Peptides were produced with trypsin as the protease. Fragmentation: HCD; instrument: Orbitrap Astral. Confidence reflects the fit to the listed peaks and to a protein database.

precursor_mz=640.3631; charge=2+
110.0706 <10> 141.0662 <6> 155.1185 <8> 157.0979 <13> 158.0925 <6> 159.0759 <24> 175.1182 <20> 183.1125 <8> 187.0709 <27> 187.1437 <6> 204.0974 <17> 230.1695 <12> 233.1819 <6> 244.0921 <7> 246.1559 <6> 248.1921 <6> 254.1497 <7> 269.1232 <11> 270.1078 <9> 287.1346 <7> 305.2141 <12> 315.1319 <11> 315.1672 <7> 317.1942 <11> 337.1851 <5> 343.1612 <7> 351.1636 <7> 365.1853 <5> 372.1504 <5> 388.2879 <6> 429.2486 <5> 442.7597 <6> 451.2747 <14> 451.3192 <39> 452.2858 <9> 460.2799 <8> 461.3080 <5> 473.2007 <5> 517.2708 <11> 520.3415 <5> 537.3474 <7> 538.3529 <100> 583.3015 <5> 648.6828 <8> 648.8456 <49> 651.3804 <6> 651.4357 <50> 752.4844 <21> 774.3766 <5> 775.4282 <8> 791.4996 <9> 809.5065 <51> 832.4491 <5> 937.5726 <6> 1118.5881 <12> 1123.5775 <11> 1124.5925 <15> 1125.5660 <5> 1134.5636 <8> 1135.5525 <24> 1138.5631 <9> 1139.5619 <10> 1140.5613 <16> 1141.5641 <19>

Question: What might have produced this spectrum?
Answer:
1. GVDAQGTLSK(tmtpro) [99%]

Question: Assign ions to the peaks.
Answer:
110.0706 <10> [?] 141.0662 <6> [?] 155.1185 <8> [?] 157.0979 <13> [b2+] 158.0925 <6> [?] 159.0759 <24> [?] 175.1182 <20> [?] 183.1125 <8> [?] 187.0709 <27> [?] 187.1437 <6> [?] 204.0974 <17> [?] 230.1695 <12> [?] 233.1819 <6> [?] 244.0921 <7> [?] 246.1559 <6> [?] 248.1921 <6> [?] 254.1497 <7> [?] 269.1232 <11> [QGT-H2O internal] 270.1078 <9> [?] 287.1346 <7> [QGT internal] 305.2141 <12> [tag ion] 315.1319 <11> [DAQ internal] 315.1672 <7> [a4+] 317.1942 <11> [?] 337.1851 <5> [?] 343.1612 <7> [b4+] 351.1636 <7> [?] 365.1853 <5> [?] 372.1504 <5> [DAQG internal] 388.2879 <6> [?] 429.2486 <5> [?] 442.7597 <6> [?] 451.2747 <14> [?] 451.3192 <39> [y1+] 452.2858 <9> [?] 460.2799 <8> [y6-H2O++] 461.3080 <5> [?] 473.2007 <5> [?] 517.2708 <11> [?] 520.3415 <5> [y2-H2O+] 537.3474 <7> [?] 538.3529 <100> [y2+] 583.3015 <5> [?] 648.6828 <8> [?] 648.8456 <49> [?] 651.3804 <6> [?] 651.4357 <50> [y3+] 752.4844 <21> [y4+] 774.3766 <5> [?] 775.4282 <8> [?] 791.4996 <9> [y5-H2O+] 809.5065 <51> [y5+] 832.4491 <5> [?] 937.5726 <6> [y6+] 1118.5881 <12> [?] 1123.5775 <11> [?] 1124.5925 <15> [?] 1125.5660 <5> [?] 1134.5636 <8> [?] 1135.5525 <24> [?] 1138.5631 <9> [?] 1139.5619 <10> [?] 1140.5613 <16> [?] 1141.5641 <19> [?]